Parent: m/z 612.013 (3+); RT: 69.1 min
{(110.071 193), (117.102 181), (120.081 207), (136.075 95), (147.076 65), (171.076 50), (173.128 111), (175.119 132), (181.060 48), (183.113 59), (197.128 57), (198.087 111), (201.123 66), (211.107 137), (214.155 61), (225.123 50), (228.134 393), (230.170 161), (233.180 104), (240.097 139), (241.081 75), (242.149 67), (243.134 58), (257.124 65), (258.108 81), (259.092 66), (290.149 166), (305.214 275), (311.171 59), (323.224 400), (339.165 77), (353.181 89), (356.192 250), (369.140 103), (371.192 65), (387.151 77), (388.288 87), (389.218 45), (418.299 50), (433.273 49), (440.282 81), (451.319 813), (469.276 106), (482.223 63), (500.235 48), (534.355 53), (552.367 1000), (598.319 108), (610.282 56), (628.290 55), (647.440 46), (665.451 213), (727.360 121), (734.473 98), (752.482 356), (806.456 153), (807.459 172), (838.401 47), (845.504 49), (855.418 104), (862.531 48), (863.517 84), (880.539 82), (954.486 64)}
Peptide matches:
  VQQLEEQVQSLTK(+304.21) (99%)
Modifications: a TMTpro tag on K13; Calculated monoisotopic mass: 1833.0168 Da; Explained intensity: 66%; Bond coverage: 11 of 12; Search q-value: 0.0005; Protein's organism: Homo sapiens
Fragment matches: 173.128: int SL-CO; 183.113: int SL-H2O; 201.123: int SL; 211.107: b(2)-NH3; 214.155: int QL-CO; 225.123: int LE-H2O; 228.134: b(2); 240.097: int EQ-H2O; 241.081: int EE-H2O; 242.149: int QL; 243.134: int LE; 257.124: int QQ; 258.108: int EQ; 259.092: int EE; 305.214: intact tag; 339.165: b(3)-NH3; 353.181: int QLE-H2O; 356.192: b(3); 369.140: int EEQ-H2O; 371.192: int QLE; 387.151: int EEQ; 451.319: y(1); 469.276: b(4); 500.235: int QLEE; 534.355: y(2)-H2O; 552.367: y(2); 598.319: b(5); 647.440: y(3)-H2O; 665.451: y(3); 727.360: b(6); 734.473: y(4)-H2O; 752.482: y(4); 855.418: b(7); 862.531: y(5)-H2O; 863.517: y(5)-NH3; 880.539: y(5); 954.486: b(8)

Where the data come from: The sample was prepared from Homo sapiens. The enzyme used for digestion was trypsin. The measurements used Orbitrap Exploris 480 as the mass spectrometer and HCD for fragmentation.